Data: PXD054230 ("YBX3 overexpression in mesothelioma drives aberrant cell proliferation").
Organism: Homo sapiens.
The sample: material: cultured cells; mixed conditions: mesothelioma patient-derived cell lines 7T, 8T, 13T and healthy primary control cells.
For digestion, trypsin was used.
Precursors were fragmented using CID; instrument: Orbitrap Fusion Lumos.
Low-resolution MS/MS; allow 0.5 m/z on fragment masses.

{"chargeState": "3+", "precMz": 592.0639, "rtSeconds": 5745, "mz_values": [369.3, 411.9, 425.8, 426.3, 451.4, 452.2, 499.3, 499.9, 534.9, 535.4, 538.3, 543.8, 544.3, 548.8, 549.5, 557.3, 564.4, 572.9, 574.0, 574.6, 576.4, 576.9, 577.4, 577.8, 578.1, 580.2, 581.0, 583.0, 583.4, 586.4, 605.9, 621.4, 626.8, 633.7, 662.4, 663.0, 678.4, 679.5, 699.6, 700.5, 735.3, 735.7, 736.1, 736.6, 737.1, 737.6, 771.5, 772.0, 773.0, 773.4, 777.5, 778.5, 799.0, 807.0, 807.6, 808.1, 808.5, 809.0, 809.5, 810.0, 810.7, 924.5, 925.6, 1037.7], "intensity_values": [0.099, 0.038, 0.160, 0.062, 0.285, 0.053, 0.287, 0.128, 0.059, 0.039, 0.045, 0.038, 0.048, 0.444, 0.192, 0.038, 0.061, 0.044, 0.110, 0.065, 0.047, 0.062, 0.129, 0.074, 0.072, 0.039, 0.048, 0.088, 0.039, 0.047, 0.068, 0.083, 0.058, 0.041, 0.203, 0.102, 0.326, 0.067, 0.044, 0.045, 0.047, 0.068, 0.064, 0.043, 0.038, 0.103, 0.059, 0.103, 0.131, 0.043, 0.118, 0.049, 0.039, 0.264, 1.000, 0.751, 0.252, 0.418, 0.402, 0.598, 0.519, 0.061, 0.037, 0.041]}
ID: MTLK(tmtpro)K(tmtpro)IK(tmtpro) (45%)
Precursor neutral mass: 1773.170 Da
Fragment assignments: 451.4 is y1, 564.4 is y2, 772.0 is y5++, 548.8 is y6+++, 605.9 is b5++, 662.4 is b6++, 452.2 is y1 M+1